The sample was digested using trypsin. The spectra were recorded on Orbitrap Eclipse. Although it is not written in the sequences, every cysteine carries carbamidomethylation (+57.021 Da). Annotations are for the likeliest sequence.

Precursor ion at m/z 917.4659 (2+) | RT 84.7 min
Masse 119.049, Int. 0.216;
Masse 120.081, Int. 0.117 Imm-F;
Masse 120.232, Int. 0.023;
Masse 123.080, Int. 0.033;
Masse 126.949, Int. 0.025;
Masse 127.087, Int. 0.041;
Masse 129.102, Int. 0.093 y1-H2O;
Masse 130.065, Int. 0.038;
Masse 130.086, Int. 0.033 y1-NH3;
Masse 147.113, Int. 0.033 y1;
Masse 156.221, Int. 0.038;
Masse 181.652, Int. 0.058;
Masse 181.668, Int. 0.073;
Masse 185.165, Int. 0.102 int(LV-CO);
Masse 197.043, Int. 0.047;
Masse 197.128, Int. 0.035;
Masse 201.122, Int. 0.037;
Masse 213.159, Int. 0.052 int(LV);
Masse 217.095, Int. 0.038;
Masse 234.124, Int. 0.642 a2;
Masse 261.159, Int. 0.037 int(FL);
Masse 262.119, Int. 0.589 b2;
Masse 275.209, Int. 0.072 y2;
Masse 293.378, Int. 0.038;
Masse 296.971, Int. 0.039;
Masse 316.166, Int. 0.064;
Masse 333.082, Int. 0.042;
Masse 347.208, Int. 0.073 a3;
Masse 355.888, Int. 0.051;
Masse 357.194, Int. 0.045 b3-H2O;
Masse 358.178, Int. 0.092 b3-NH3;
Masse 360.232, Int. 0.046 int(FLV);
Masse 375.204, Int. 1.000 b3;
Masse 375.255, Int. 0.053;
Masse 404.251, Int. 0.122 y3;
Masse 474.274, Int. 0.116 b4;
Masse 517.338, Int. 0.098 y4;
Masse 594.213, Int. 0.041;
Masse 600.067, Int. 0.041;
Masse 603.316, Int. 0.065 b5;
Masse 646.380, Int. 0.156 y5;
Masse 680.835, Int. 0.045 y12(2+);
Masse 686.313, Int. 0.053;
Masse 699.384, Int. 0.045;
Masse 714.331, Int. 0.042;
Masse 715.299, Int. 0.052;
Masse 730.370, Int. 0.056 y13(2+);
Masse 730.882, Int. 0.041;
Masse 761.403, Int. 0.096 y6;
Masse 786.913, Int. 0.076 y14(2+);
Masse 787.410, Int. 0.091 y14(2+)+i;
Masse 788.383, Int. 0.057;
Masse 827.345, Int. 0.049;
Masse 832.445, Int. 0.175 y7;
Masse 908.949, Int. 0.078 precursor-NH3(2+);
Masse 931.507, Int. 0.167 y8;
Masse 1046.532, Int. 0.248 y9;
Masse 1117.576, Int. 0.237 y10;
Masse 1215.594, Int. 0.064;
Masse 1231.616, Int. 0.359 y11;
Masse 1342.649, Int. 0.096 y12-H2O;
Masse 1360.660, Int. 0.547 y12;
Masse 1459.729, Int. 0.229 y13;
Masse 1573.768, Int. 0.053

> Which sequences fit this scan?
NFLVENADVADEIEKK, probability 99%